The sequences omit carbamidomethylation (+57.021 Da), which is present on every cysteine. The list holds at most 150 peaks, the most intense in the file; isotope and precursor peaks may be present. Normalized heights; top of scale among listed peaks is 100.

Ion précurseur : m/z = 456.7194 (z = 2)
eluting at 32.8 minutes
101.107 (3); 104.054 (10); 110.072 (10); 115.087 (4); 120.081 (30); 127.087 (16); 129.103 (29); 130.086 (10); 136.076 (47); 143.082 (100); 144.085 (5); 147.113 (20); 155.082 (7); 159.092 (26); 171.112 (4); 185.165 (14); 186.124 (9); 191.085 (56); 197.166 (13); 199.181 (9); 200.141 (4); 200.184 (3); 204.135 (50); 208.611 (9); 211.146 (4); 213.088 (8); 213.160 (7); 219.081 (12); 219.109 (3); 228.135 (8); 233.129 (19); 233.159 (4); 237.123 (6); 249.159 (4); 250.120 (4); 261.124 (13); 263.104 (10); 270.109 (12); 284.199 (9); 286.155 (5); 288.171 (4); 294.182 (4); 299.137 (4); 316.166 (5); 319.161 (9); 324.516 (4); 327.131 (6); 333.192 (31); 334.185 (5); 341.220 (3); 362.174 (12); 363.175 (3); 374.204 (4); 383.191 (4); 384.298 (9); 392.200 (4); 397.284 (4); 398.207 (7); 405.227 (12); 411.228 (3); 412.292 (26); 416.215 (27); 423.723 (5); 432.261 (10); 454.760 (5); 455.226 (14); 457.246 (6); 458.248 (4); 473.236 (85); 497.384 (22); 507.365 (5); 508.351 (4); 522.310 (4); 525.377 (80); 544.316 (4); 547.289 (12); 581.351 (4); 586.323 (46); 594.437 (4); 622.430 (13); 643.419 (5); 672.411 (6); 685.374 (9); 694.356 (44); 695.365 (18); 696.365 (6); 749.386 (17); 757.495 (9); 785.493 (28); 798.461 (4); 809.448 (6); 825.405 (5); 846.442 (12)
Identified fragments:
101.107 → immonium K
104.054 → immonium M
120.081 → immonium F
129.103 → y1-H2O
130.086 → y1-NH3
147.113 → y1
159.092 → immonium W
191.085 → a2
219.081 → b2
316.166 → y2-NH3
333.192 → y2
362.174 → internal FDV
363.175 → internal FDV iso1
432.261 → y3
547.289 → y4
694.356 → y5
695.365 → y5 iso1
696.365 → y5 iso2
825.405 → y6
Candidates, best first: {"SMFDVWK": "very high, 99%"}
Modified residues: none | Elemental formula: C43H61N9O11S | Precursor error: +3.4 ppm | Matched intensity: 26% | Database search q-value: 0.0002 | Precursor neutral mass: 911.424 Da | Residues whose order the peaks leave open: none
Further peaks fit a co-eluting peptide: KLGILPYLGPDGK/3 at m/z 457.61, with y2 204.135, y3 319.161, b4 412.292, y4 416.215, y5 473.236, b5 525.377, y6 586.323, b6 622.430, y7 749.386, b7 785.493, y8 846.442

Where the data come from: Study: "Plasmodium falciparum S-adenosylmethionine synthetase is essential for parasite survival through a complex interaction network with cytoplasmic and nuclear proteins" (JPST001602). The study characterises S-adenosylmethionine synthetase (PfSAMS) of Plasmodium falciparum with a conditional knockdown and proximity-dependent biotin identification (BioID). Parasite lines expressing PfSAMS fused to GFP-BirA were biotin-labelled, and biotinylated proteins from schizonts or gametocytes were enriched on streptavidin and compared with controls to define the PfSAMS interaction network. Enzyme: trypsin. The experiment used HCD for fragmentation.